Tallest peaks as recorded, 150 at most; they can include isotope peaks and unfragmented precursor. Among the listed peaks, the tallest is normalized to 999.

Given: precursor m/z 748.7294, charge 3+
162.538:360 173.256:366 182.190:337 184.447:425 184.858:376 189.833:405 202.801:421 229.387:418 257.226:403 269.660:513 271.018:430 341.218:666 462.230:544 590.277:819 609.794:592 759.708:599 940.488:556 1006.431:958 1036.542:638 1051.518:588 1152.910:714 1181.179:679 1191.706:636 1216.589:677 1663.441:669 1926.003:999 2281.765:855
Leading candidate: VLQVLSSLTSPIDESNVGTER
Certainty: tentative
Measured neutral mass: 2243.166 Da
Peak labels:
- 341.218: b3
- 462.230: y4
- 1006.431: y9
- 1216.589: y11

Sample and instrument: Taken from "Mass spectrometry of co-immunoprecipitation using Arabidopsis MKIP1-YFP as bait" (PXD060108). Species of origin: Arabidopsis thaliana. Experimental condition: strain: Col-0; extract: anti-YFP co-immunoprecipitate. enzyme=trypsin. Instrument | Q Exactive. Where isotope peaks gave a fragment's charge, it was converted to its singly charged m/z.